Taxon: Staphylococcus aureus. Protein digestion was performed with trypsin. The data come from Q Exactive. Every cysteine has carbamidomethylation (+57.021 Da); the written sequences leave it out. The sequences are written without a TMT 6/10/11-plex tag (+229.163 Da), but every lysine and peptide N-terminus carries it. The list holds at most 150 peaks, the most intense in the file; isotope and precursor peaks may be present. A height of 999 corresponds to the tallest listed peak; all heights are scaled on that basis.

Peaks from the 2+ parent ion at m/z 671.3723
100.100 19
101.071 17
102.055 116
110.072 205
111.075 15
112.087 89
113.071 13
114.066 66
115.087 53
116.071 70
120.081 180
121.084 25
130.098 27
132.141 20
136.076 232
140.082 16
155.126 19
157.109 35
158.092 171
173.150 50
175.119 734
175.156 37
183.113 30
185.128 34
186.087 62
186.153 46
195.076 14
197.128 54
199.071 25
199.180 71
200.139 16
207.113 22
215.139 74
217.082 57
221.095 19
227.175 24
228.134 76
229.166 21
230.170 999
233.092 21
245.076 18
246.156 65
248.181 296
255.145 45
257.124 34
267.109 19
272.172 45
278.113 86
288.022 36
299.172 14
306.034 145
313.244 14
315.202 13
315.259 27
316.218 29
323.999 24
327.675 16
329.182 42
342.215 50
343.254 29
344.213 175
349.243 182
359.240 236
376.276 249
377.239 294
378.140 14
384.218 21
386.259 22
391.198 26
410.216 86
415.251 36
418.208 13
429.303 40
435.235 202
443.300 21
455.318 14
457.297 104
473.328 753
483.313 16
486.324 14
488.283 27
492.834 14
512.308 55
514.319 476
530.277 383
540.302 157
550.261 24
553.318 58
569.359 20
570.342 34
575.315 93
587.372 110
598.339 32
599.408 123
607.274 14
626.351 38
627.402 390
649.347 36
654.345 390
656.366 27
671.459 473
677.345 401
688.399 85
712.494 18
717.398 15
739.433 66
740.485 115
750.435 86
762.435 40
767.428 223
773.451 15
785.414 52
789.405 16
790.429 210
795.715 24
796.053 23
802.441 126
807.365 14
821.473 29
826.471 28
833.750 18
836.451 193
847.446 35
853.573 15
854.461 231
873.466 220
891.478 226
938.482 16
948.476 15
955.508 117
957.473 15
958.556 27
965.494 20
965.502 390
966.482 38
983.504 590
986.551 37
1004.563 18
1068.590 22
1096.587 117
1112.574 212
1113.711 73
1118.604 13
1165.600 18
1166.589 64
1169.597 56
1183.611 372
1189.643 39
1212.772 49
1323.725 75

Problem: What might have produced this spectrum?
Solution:
* FYNLSEIAR: high

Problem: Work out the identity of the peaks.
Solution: {"175.119": "y1+", "246.156": "y2+", "359.240": "y3+", "488.283": "y4+", "575.315": "y5+", "688.399": "y6+", "802.441": "y7+", "965.502": "y8+", "377.239": "b1+", "540.302": "b2+", "654.345": "b3+", "767.428": "b4+", "854.461": "b5+", "983.504": "b6+", "1096.587": "b7+", "157.109": "y1-H2O+", "158.092": "y1-NH3+", "342.215": "y3-NH3+", "785.414": "y7-NH3+", "948.476": "y8-NH3+", "836.451": "b5-H2O+", "965.494": "b6-H2O+", "966.482": "b6-NH3+", "349.243": "a1+", "512.308": "a2+", "626.351": "a3+", "739.433": "a4+", "826.471": "a5+", "955.508": "a6+", "1068.590": "a7+", "391.198": "int YNL", "102.055": "Imm-E", "112.087": "Imm-R-NH3", "120.081": "Imm-F", "136.076": "Imm-Y", "230.170": "whole tag", "121.084": "Imm-F M+1"}

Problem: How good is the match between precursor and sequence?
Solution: The calculated m/z is 671.3718, so the error is +0.7 ppm.